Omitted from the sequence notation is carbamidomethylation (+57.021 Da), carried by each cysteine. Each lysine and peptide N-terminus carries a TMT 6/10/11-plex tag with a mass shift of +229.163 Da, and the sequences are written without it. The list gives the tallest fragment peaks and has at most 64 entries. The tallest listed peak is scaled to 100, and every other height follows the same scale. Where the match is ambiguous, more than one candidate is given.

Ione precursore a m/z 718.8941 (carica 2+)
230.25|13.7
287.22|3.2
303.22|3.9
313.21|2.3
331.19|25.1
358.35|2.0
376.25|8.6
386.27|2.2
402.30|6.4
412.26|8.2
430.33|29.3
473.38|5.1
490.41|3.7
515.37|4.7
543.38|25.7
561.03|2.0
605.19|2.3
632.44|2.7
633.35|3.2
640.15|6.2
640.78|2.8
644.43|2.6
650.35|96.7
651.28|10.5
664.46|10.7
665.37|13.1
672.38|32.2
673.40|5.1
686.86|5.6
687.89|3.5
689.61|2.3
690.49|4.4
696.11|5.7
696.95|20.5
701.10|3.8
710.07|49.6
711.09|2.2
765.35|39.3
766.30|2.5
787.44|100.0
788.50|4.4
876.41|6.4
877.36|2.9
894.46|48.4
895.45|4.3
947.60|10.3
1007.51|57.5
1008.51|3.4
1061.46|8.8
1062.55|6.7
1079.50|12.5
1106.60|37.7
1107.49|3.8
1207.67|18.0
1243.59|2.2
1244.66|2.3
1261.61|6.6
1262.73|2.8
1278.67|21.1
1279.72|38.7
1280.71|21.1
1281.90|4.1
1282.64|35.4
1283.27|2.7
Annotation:
* 376.25 = y1 +K
* 490.41 = y2 +N
* 650.35 = y3 +C
* 765.35 = y4 +D
* 894.46 = y5 +E
* 1007.51 = y6 +I
* 1106.60 = y7 +V
* 331.19 = b1 +T
* 430.33 = b2 +V
* 543.38 = b3 +I
* 672.38 = b4 +E
* 787.44 = b5 +D
* 947.60 = b6 +C
* 1061.46 = b7 +N
* 358.35 = y1-H2O
* 473.38 = y2-NH3
* 633.35 = y3-NH3
* 876.41 = y5-H2O
* 412.26 = b2-H2O
* 303.22 = a1
* 402.30 = a2
* 515.37 = a3
* 644.43 = a4
* 710.07 = precursor-H2O^2
* 651.28 = y3+i
* 673.40 = b4+i
* 766.30 = y4+i
* 788.50 = b5+i
* 895.45 = y5+i
* 1008.51 = y6+i
* 1062.55 = b7+i
* 1107.49 = y7+i
Best match: TVIEDCNK 99%
Modifications: only the fixed ones
Calculated monoisotopic mass: 1435.7747 Da
Share of listed intensity explained: 70%
Bond coverage: 7 of 7
Precursor neutral mass: 1435.774 Da

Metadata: The sample was prepared from Homo sapiens. Sample conditions: fraction: 17. Peptides were produced with trypsin as the protease. Instrument and fragmentation method: Orbitrap Fusion Lumos, CID. Low-resolution MS/MS; allow 0.5 m/z on fragment masses.